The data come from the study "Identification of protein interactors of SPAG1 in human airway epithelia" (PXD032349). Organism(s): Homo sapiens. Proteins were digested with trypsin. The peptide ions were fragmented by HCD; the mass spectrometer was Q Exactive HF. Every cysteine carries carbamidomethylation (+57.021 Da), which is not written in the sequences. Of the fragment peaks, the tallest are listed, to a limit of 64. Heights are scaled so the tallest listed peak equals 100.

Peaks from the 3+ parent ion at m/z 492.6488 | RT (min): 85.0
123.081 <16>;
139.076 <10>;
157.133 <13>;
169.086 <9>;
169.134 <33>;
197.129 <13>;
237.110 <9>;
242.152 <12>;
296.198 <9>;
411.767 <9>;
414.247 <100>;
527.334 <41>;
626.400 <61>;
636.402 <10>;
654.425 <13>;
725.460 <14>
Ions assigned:
- y4, 414.247
- y6, 626.400
- y5, 527.334
- int(PV-28), 169.134
- int(PV), 197.129
- b6, 654.425
- b2, 242.152
- int(PVV), 296.198
- y8^2, 411.767
What it could be:
- QLVVTLPVVLPAAR 90%
PTMs: none
Formula: C69H122N18O17
Calculated monoisotopic mass: 1474.9235 Da
Error: +0.7 ppm
Backbone bonds with an ion: 5 of 13
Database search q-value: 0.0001